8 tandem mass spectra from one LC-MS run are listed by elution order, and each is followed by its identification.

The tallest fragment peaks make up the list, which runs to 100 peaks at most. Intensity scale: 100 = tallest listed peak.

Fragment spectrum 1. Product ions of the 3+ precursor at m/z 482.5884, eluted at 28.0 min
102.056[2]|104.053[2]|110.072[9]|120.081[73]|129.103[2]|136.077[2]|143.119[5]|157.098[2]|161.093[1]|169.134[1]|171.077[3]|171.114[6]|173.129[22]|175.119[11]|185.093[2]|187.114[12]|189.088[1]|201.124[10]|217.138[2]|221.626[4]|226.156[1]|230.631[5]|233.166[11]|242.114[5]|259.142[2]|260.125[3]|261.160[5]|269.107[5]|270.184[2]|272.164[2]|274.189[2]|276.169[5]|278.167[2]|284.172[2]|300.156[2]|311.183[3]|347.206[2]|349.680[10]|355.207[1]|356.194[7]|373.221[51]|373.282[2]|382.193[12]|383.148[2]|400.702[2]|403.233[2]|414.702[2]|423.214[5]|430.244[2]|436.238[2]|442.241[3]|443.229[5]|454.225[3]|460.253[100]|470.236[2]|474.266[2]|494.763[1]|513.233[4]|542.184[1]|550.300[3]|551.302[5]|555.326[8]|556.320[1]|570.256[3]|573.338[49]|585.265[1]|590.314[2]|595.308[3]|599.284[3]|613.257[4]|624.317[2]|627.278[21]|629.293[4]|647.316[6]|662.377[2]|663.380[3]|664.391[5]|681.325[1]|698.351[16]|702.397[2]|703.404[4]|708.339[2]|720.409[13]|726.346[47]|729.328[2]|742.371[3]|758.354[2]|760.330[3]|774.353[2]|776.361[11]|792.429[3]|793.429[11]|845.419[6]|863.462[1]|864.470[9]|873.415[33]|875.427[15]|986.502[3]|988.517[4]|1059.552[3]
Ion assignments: 175.119 (y(1) +R) | 276.169 (y(2) +T) | 373.221 (y(3) +P) | 187.114 (y(3)^2+) | 460.253 (y(4) +S) | 230.631 (y(4)^2+) | 573.338 (y(5) +L) | 720.409 (y(6) +F) | 382.193 (b(3) +LMH) | 513.233 (b(4) +M) | 570.256 (b(5) +G) | 627.278 (b(6) +G) | 726.346 (b(7) +V) | 873.415 (b(8) +F) | 986.502 (b(9) +L) | 259.142 (y(2)-17) | 355.207 (y(3)-18) | 356.194 (y(3)-17) | 442.241 (y(4)-18) | 443.229 (y(4)-17) | 221.626 (y(4)-18^2+) | 555.326 (y(5)-18) | 278.167 (y(5)-18^2+) | 702.397 (y(6)-18) | 430.244 (y(8)-17^2+) | 708.339 (b(7)-18) | 217.138 (a(2)) | 599.284 (a(6)) | 698.351 (a(7)) | 845.419 (a(8)) | 129.103 (internal GV-28) | 157.098 (internal GV) | 173.129 (internal LS-28) | 185.093 (internal SP) | 201.124 (internal LS) | 233.166 (internal FL-28) | 261.160 (internal FL) | 269.107 (internal MH) | 104.053 (M immonium) | 110.072 (H immonium) | 120.081 (F immonium)
Possible identities:
#1 LMHMGGVFLSPTR	0.99
Calculated mass: 1444.7319 Da | Matched intensity: 75% | Bonds covered: 10 of 12 | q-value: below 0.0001

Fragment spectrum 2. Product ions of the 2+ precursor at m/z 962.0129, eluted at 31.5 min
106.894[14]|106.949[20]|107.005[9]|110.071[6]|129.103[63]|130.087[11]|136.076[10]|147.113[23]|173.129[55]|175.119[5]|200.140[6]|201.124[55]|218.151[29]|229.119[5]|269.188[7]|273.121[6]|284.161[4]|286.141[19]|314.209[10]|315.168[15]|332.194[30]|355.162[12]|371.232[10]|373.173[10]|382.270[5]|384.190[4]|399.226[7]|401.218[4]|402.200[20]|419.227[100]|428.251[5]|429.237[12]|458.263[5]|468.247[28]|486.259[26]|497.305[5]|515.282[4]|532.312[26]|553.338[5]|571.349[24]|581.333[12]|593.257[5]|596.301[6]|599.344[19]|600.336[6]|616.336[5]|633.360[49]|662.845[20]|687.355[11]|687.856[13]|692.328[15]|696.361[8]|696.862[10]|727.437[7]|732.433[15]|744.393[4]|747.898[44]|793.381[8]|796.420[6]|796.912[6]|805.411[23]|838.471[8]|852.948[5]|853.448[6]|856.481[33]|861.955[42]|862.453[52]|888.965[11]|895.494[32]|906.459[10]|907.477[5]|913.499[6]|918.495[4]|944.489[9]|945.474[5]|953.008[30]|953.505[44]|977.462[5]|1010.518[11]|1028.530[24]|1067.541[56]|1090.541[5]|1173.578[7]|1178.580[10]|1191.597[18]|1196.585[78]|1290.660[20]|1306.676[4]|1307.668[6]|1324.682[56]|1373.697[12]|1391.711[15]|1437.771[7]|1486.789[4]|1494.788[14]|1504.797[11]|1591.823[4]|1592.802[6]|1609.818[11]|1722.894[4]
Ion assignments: 147.113 (y(1) +K) | 218.151 (y(2) +A) | 332.194 (y(3) +N) | 419.227 (y(4) +S) | 532.312 (y(5) +I) | 633.360 (y(6) +T) | 732.433 (y(7) +V) | 895.494 (y(8) +Y) | 1010.518 (y(9) +D) | 1067.541 (y(10) +G) | 1196.585 (y(11) +E) | 1324.682 (y(12) +K) | 662.845 (y(12)^2+) | 1437.771 (y(13) +L) | 1494.788 (y(14) +G) | 747.898 (y(14)^2+) | 1609.818 (y(15) +D) | 805.411 (y(15)^2+) | 1722.894 (y(16) +L) | 861.955 (y(16)^2+) | 918.495 (y(17)^2+ +I) | 201.124 (b(2) +SI) | 314.209 (b(3) +L) | 429.237 (b(4) +D) | 486.259 (b(5) +G) | 599.344 (b(6) +L) | 727.437 (b(7) +K) | 856.481 (b(8) +E) | 913.499 (b(9) +G) | 1028.530 (b(10) +D) | 1191.597 (b(11) +Y) | 596.301 (b(11)^2+) | 1290.660 (b(12) +V) | 1391.711 (b(13) +T) | 696.361 (b(13)^2+) | 1504.797 (b(14) +I) | 1591.823 (b(15) +S) | 796.420 (b(15)^2+) | 888.965 (b(17)^2+ +NA) | 129.103 (y(1)-18) | 130.087 (y(1)-17) | 200.140 (y(2)-18) | 315.168 (y(3)-17) | 401.218 (y(4)-18) | 402.200 (y(4)-17) | 515.282 (y(5)-17) | 616.336 (y(6)-17) | 1178.580 (y(11)-18) | 1306.676 (y(12)-18) | 852.948 (y(16)-18^2+) | 468.247 (b(5)-18) | 581.333 (b(6)-18) | 838.471 (b(8)-18) | 1173.578 (b(11)-18) | 1373.697 (b(13)-18) | 687.355 (b(13)-18^2+) | 1486.789 (b(14)-18) | 744.393 (b(14)-17^2+) | 173.129 (a(2)) | 458.263 (a(5)) | 571.349 (a(6)) | 953.008 (prec-18^2+) | 953.505 (prec-17^2+) | 229.119 (internal LD) | 273.121 (internal SNA) | 286.141 (internal LDG) | 371.232 (internal LKE) | 399.226 (internal ILDG) | 428.251 (internal GLKE) | 136.076 (Y immonium) | 687.856 (b(13)-18^2+ iso1) | 696.862 (b(13)^2+ iso1) | 853.448 (y(16)-18^2+ iso1) | 862.453 (y(16)^2+ iso1) | 1307.668 (y(12)-18 iso1)
Possible identities:
#1 SILDGLKEGDYVTISNAK	0.99
Calculated mass: 1921.9997 Da | Matched intensity: 89% | Bonds covered: 17 of 17 | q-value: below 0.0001

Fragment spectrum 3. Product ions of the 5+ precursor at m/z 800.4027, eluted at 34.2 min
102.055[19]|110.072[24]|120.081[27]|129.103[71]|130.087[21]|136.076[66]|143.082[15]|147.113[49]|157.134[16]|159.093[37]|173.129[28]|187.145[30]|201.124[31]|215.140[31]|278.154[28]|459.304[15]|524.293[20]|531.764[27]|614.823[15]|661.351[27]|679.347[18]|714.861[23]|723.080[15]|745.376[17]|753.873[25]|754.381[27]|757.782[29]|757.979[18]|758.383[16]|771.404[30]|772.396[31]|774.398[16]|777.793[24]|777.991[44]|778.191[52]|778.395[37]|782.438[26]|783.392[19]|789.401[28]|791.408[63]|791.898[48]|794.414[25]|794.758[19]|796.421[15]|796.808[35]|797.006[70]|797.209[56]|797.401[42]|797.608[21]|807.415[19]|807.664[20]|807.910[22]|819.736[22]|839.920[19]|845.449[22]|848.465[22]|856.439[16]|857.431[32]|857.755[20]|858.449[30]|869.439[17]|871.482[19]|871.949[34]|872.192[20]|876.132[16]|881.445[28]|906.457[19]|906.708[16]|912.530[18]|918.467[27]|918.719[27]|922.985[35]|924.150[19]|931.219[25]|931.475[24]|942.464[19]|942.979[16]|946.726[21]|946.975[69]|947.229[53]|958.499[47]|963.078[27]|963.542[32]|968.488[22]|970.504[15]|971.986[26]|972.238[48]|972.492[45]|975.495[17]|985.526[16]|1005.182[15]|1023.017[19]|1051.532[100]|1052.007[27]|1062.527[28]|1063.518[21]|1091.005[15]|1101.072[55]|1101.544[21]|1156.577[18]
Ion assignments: 147.113 (y(1) +K) | 278.154 (y(2) +M) | 524.293 (y(4) +FV) | 661.351 (y(5) +H) | 789.401 (y(6) +Q) | 975.495 (y(7) +W) | 1062.527 (y(8) +S) | 531.764 (y(8)^2+) | 819.736 (y(21)^3+) | 857.431 (y(22)^3+ +I) | 1005.182 (y(26)^3+) | 777.793 (y(34)^5+) | 215.140 (b(2) +IT) | 772.396 (b(6)) | 871.482 (b(7) +V) | 985.526 (b(9) +GG) | 614.823 (b(11)^2+ +KD) | 679.347 (b(12)^2+ +E) | 714.861 (b(13)^2+ +A) | 771.404 (b(14)^2+ +I) | 129.103 (y(1)-18) | 130.087 (y(1)-17) | 754.381 (b(6)-18) | 968.488 (b(9)-17) | 187.145 (a(2)) | 796.808 (prec-18^5+) | 797.006 (prec-17^5+) | 102.055 (E immonium) | 110.072 (H immonium) | 120.081 (F immonium) | 136.076 (Y immonium) | 159.093 (W immonium) | 777.991 (y(34)^5+ iso1) | 778.191 (y(34)^5+ iso2) | 778.395 (y(34)^5+ iso3) | 797.209 (prec-17^5+ iso1)
Possible identities:
#1 ITNWKEVGGKDEAIVVISRDTSSGTYESWQHFVMK	0.90
Calculated mass: 3996.9680 Da | Matched intensity: 40% | Bonds covered: 16 of 34 | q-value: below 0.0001

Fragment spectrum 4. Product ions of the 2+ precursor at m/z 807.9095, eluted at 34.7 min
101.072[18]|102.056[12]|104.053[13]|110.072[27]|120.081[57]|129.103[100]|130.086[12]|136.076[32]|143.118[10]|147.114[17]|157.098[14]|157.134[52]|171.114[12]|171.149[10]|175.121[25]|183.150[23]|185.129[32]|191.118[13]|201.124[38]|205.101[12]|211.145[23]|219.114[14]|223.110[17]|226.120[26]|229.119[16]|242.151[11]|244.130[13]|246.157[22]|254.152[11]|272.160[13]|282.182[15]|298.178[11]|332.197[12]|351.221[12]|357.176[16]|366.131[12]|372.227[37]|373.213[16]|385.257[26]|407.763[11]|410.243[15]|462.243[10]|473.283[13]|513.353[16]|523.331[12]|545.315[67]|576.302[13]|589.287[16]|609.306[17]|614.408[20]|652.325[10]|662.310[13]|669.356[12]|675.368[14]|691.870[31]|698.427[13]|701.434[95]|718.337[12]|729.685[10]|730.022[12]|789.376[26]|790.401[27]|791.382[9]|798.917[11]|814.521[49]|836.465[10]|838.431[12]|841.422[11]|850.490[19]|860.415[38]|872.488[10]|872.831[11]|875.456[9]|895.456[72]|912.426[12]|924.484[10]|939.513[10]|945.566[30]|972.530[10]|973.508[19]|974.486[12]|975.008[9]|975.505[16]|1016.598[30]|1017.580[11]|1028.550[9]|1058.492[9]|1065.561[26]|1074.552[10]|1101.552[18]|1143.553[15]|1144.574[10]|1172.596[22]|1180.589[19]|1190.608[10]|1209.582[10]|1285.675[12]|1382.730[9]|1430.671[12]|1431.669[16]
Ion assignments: 147.114 (y(1) +K) | 332.197 (y(4) +AGG) | 589.287 (y(7) +AGE) | 718.337 (y(8) +E) | 789.376 (y(9) +A) | 860.415 (y(10) +A) | 973.508 (y(11) +L) | 1101.552 (y(12) +Q) | 1172.596 (y(13) +A) | 1285.675 (y(14) +L) | 1382.730 (y(15) +P) | 691.870 (y(15)^2+) | 129.103 (y(1)-18) | 130.086 (y(1)-17) | 244.130 (y(3)-17) | 205.101 (a(2)) | 798.917 (prec-18^2+) | 101.072 (Q immonium) | 102.056 (E immonium) | 104.053 (M immonium)
Possible identities:
#1 TMPLAQLAAEAGEAGGK	0.90
Calculated mass: 1613.8083 Da | Matched intensity: 21% | Bonds covered: 11 of 16 | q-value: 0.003
Further peaks fit a co-eluting peptide: AISYDGIGYVNDTVK, charge 2, m/z 807.90; its peaks: 185.129 (b(2)) | 272.160 (b(3)) | 576.302 (y(5)) | 675.368 (y(6)) | 838.431 (y(7)) | 895.456 (y(8)) | 1065.561 (y(10)) | 1180.589 (y(11))

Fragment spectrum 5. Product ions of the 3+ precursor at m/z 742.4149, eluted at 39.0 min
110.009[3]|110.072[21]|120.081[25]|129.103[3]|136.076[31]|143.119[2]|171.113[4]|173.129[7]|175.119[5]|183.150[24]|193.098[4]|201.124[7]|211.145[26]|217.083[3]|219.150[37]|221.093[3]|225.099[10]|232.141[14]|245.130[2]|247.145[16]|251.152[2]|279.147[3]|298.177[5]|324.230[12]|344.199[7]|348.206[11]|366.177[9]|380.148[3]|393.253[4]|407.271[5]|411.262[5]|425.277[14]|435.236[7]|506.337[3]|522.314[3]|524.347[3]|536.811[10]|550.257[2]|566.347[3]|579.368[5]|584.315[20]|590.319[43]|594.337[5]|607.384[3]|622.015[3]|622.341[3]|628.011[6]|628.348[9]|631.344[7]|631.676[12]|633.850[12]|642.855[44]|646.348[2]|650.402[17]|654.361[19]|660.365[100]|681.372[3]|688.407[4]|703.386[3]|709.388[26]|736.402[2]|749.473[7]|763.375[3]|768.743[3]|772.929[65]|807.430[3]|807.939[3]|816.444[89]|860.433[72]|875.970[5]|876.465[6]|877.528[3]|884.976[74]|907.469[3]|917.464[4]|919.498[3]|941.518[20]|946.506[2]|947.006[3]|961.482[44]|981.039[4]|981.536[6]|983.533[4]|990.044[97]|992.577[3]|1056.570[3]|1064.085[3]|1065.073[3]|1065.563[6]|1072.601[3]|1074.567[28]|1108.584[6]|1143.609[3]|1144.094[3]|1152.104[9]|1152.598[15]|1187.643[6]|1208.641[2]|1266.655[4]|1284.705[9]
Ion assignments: 175.119 (y(1) +R) | 232.141 (y(2) +G) | 688.407 (y(6)) | 536.811 (y(9)^2+ +RVE) | 1187.643 (y(10) +D) | 772.929 (y(13)^2+ +PFI) | 816.444 (y(14)^2+ +S) | 884.976 (y(15)^2+ +H) | 941.518 (y(16)^2+ +L) | 628.011 (y(16)^3+) | 990.044 (y(17)^2+ +P) | 660.365 (y(17)^3+) | 709.388 (y(18)^3+ +F) | 247.145 (b(2) +VF) | 344.199 (b(3) +P) | 594.337 (b(5) +LH) | 681.372 (b(6) +S) | 875.970 (y(15)-18^2+) | 876.465 (y(15)-17^2+) | 981.039 (y(17)-18^2+) | 981.536 (y(17)-17^2+) | 646.348 (b(11)-18^2+) | 219.150 (a(2)) | 566.347 (a(5)) | 736.402 (prec-18^3+) | 183.150 (internal PL-28) | 211.145 (internal PL) | 225.099 (internal HS) | 245.130 (internal FP) | 251.152 (internal LH) | 348.206 (internal PLH) | 435.236 (internal PLHS) | 110.072 (H immonium) | 120.081 (F immonium) | 628.348 (y(16)^3+ iso1)
Possible identities:
#1 VFPLHSPFIDRVELITEGR	0.99
Calculated mass: 2224.2004 Da | Matched intensity: 56% | Bonds covered: 11 of 18 | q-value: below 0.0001
Further peaks fit a co-eluting peptide: SLPLLTPMSEIAGR, charge 2, m/z 742.92; its peaks: 201.124 (b(2)) | 298.177 (b(3)) | 411.262 (b(4)) | 524.347 (b(5)) | 763.375 (y(7)) | 860.433 (y(8)) | 961.482 (y(9)) | 1074.567 (y(10)) | 1284.705 (y(12))

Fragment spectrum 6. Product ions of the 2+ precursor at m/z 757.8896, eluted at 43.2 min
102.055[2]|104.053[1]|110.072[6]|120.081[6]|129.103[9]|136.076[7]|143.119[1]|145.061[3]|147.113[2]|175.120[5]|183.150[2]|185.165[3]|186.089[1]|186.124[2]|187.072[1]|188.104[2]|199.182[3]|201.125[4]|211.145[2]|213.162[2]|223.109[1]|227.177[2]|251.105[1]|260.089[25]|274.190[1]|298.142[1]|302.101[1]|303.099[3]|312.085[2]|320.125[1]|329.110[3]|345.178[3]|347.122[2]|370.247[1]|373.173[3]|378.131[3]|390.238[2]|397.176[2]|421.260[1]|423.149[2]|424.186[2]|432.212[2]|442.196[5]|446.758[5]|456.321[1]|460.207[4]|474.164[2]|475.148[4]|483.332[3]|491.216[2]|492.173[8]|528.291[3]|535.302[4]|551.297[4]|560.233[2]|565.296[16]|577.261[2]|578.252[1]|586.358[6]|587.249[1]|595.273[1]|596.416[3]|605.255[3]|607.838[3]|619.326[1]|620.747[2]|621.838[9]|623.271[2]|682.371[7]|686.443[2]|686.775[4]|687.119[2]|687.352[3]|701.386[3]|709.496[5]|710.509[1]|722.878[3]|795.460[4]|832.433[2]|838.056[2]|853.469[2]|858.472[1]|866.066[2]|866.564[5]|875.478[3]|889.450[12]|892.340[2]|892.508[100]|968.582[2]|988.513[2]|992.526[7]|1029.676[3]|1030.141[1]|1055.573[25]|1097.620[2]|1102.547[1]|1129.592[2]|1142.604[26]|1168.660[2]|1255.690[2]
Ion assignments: 175.120 (y(1) +R) | 274.190 (y(2) +V) | 421.260 (y(3) +F) | 535.302 (y(4) +N) | 682.371 (y(5) +F) | 795.460 (y(6) +I) | 892.508 (y(7) +P) | 446.758 (y(7)^2+) | 1055.573 (y(8) +Y) | 528.291 (y(8)^2+) | 1142.604 (y(9) +S) | 1255.690 (y(10) +L) | 145.061 (b(2) +SG) | 260.089 (b(3) +D) | 373.173 (b(4) +L) | 460.207 (b(5) +S) | 623.271 (b(6) +Y) | 875.478 (y(7)-17) | 442.196 (b(5)-18) | 605.255 (b(6)-18) | 345.178 (a(4)) | 432.212 (a(5)) | 595.273 (a(6)) | 183.150 (internal PI-28) | 201.125 (internal LS) | 211.145 (internal PI) | 223.109 (internal SY-28) | 251.105 (internal SY) | 619.326 (internal PIFNF) | 120.081 (F immonium) | 136.076 (Y immonium)
Possible identities:
#1 SGDLSYPIFNFVR	0.99
Calculated mass: 1513.7565 Da | Matched intensity: 56% | Bonds covered: 11 of 12 | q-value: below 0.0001

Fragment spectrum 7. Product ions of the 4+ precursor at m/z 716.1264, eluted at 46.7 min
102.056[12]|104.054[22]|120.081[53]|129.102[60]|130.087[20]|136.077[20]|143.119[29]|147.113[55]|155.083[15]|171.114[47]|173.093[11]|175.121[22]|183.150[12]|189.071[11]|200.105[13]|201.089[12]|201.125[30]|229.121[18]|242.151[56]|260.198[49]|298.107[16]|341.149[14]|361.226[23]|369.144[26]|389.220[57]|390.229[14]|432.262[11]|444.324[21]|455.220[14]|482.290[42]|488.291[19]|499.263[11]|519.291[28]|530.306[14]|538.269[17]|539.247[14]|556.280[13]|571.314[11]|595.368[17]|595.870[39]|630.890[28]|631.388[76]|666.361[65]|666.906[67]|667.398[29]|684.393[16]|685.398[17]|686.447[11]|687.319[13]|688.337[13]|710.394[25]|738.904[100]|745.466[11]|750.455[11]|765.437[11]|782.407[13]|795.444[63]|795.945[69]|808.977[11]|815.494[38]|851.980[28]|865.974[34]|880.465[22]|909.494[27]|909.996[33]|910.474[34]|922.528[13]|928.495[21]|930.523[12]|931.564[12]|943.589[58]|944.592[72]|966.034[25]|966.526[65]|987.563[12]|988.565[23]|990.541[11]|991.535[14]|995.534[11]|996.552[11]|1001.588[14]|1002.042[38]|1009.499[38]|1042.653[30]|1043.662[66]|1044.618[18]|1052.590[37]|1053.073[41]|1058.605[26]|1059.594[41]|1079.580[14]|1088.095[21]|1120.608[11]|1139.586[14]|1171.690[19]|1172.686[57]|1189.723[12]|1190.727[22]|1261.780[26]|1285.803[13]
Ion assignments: 175.121 (y(1) +R) | 482.290 (y(4) +HGI) | 710.394 (y(12)^2+) | 738.904 (y(13)^2+ +G) | 795.444 (y(14)^2+ +I) | 851.980 (y(15)^2+ +L) | 909.494 (y(16)^2+ +D) | 966.526 (y(17)^2+ +N) | 1002.042 (y(18)^2+ +A) | 1052.590 (y(19)^2+ +T) | 1088.095 (y(20)^2+ +A) | 200.105 (b(2) +QA) | 499.263 (b(5) +DAL) | 556.280 (b(6) +G) | 687.319 (b(7) +M) | 1079.580 (y(20)-17^2+) | 298.107 (b(3)-17) | 369.144 (b(4)-17) | 538.269 (b(6)-18) | 539.247 (b(6)-17) | 102.056 (E immonium) | 104.054 (M immonium) | 795.945 (y(14)^2+ iso1) | 909.996 (y(16)^2+ iso1)
Possible identities:
#1 QADALGMATANDLIGPVRDILEDHGIR	0.90
Calculated mass: 2860.4501 Da | Matched intensity: 27% | Bonds covered: 14 of 26 | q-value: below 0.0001
Further peaks fit a co-eluting peptide: VAAFVKELEAILK, charge 2, m/z 715.94; its peaks: 147.113 (y(1)) | 171.114 (b(2)) | 242.151 (b(3)) | 260.198 (y(2)) | 389.220 (b(4)) | 444.324 (y(4)) | 488.291 (b(5)) | 686.447 (y(6)) | 815.494 (y(7)) | 943.589 (y(8)) | 987.563 (b(9)) | 1042.653 (y(9)) | 1189.723 (y(10))

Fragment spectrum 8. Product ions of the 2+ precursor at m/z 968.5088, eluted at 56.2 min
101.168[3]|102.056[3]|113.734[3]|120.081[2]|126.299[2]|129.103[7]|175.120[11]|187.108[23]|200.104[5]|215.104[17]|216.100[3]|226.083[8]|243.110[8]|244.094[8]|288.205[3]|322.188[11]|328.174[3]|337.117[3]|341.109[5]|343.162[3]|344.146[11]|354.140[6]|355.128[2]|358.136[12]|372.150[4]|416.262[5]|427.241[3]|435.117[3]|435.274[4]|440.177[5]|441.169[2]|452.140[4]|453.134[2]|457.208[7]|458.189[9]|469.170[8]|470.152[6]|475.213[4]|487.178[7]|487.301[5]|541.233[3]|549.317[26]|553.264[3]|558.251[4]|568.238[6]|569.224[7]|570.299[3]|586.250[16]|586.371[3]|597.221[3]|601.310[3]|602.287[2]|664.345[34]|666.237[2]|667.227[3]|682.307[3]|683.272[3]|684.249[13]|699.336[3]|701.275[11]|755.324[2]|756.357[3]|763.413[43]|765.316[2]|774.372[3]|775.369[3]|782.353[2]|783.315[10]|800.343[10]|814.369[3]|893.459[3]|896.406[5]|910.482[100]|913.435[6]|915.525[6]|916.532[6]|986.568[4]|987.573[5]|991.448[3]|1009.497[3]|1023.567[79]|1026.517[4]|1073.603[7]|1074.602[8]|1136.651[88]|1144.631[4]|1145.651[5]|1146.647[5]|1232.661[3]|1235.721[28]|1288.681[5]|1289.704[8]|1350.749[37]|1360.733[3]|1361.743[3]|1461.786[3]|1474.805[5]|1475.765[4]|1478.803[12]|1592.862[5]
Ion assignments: 175.120 (y(1) +R) | 322.188 (y(2) +F) | 435.274 (y(3) +I) | 549.317 (y(4) +N) | 664.345 (y(5) +D) | 763.413 (y(6) +V) | 910.482 (y(7) +F) | 1023.567 (y(8) +L) | 1136.651 (y(9) +L) | 1235.721 (y(10) +V) | 1350.749 (y(11) +D) | 1478.803 (y(12) +Q) | 1592.862 (y(13) +N) | 215.104 (b(2) +DV) | 344.146 (b(3) +E) | 458.189 (b(4) +N) | 586.250 (b(5) +Q) | 701.275 (b(6) +D) | 800.343 (b(7) +V) | 913.435 (b(8) +L) | 1026.517 (b(9) +L) | 893.459 (y(7)-17) | 1461.786 (y(12)-17) | 440.177 (b(4)-18) | 568.238 (b(5)-18) | 569.224 (b(5)-17) | 683.272 (b(6)-18) | 684.249 (b(6)-17) | 783.315 (b(7)-17) | 896.406 (b(8)-17) | 1009.497 (b(9)-17) | 187.108 (a(2)) | 558.251 (a(5)) | 216.100 (internal EN-28) | 226.083 (internal EN-18) | 243.110 (internal NQ) | 244.094 (internal EN) | 343.162 (internal VEN) | 358.136 (internal NQD) | 457.208 (internal NQDV) | 487.178 (internal ENQD) | 102.056 (E immonium) | 120.081 (F immonium)
Possible identities:
#1 DVENQDVLLFVDNIFR	0.90
Calculated mass: 1934.9738 Da | Matched intensity: 76% | Bonds covered: 14 of 15 | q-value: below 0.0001
Further peaks fit a co-eluting peptide: AQSTDVTAPMVVLINAGSASASEIVAGALR, charge 3, m/z 967.19; its peaks: 200.104 (b(2)) | 288.205 (y(2)) | 416.262 (y(4)) | 487.301 (y(5)) | 586.371 (y(6)) | 774.372 (b(8)) | 915.525 (y(9)) | 986.568 (y(10)) | 1073.603 (y(11)) | 1144.631 (y(12))

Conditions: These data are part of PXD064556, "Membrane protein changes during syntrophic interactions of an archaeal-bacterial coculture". The study's record names Nitratidesulfovibrio vulgaris str. Hildenborough and Methanococcus maripaludis S2. Recorded for this sample: material: whole cells; medium: CCMA medium, anaerobic, 37 °C; time: stationary phase. The sample was digested using trypsin. Spectra were acquired by HCD fragmentation; the instrument was Orbitrap Exploris 480.